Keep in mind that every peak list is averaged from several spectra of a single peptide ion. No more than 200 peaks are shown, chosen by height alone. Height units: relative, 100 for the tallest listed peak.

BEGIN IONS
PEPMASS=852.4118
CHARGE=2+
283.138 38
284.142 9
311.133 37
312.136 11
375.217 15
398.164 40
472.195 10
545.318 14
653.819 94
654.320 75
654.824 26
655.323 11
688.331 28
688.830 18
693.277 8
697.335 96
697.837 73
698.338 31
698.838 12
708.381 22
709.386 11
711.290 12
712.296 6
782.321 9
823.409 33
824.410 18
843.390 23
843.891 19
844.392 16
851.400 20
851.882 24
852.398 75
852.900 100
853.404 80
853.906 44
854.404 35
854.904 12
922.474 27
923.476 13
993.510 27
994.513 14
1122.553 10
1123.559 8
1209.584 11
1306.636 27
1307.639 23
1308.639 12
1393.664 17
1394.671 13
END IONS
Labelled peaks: 375.217 y3, 545.318 y5, 708.381 y6, 823.409 y7, 922.474 y8, 993.510 y9, 1122.553 y10, 1209.584 y11, 1306.636 y12, 653.819 y12++, 1393.664 y13, 697.335 y13++, 311.133 b2, 398.164 b3, 711.290 b6, 782.321 b7, 688.331 y13-H2O++, 693.277 b6-H2O, 283.138 a2, 843.390 parent-H2O++, 852.398 parent++, 284.142 a2 M+1, 312.136 b2 M+1, 654.320 y12++ M+1, 654.824 y12++ M+2, 655.323 y12++ M+3, 688.830 y13-H2O++ M+1, 697.837 y13++ M+1, 698.338 y13++ M+2, 698.838 y13++ M+3, 709.386 y6 M+1, 712.296 b6 M+1, 824.410 y7 M+1, 843.891 parent-H2O++ M+1, 844.392 parent-H2O++ M+2, 852.900 parent++ M+1, 853.404 parent++ M+2, 853.906 parent++ M+3, 923.476 y8 M+1, 994.513 y9 M+1, 1123.559 y10 M+1, 1307.639 y12 M+1, 1308.639 y12 M+2, 1394.671 y13 M+1
What it could be:
- YFSPSEAVDYGIIDK [near certain, 99%]
Elemental formula: C79H114N16O26; Monoisotopic mass: 1702.8090 Da

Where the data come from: The sample is from Zea mays. MS2 fragmentation method: CID.